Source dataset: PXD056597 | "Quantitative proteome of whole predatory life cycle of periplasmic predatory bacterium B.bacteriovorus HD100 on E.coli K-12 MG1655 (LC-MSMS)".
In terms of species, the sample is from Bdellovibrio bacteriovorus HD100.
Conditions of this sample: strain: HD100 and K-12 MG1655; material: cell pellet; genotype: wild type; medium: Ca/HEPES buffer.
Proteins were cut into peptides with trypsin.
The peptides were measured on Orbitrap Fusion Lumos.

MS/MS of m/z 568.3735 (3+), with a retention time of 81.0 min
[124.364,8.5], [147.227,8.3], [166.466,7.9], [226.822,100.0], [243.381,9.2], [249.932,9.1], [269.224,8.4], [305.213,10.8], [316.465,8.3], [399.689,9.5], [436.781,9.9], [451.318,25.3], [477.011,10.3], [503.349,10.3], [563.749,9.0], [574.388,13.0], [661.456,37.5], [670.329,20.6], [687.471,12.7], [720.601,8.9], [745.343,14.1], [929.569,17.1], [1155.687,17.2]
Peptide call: [+304.2071]-VVALNAGIPLK[+304.2071] (firm, 99%)
Elemental formula: C67[13C]14H141N15[15N]4O19
Theoretical neutral mass: 1702.1002 Da
Explained intensity: 33%
Cleavages seen: 6 of 10
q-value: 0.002
Protein match: Acetyl-CoA acyltransferase (Bd1835, Q6MM13)
Protein positions: 71-81
Annotated peaks: 305.213 (whole tag), 451.318 (y1+), 503.349 (b2+), 574.388 (b3+), 661.456 (y3+), 687.471 (b4+), 929.569 (b7+)